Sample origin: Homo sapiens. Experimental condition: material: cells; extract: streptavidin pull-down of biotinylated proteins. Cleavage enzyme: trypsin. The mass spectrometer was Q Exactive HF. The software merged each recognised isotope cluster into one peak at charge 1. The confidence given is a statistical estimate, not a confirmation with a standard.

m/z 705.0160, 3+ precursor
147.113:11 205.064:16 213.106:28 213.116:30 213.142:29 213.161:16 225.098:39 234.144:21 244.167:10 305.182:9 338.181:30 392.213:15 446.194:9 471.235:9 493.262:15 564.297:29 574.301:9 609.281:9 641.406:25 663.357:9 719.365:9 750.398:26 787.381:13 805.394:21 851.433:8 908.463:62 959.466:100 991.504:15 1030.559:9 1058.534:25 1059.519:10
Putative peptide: SHLVHGSSPGVM(ox)GTSVATSASK
Conf.: 99%
PTMs: oxidation on M12
Chemical formula: C87H145N27O32S
Share of listed intensity explained: 75%
Bonds covered: 16 of 21
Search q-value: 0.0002
Organism: Homo sapiens
Fragment ions: {"y1": 147.113, "internal-M(ox)G": 205.064, "internal-LV": 213.161, "b2": 225.098, "y2": 234.144, "y3": 305.182, "b3": 338.181, "y4": 392.213, "b10-H2O++": 471.235, "y5": 493.262, "y6": 564.297, "b5": 574.301, "y7": 663.357, "y8": 750.398, "b8-H2O": 787.381, "b8": 805.394, "y9": 851.433, "y10": 908.463, "b10": 959.466, "y11-CH4SO": 991.504, "b11": 1058.534}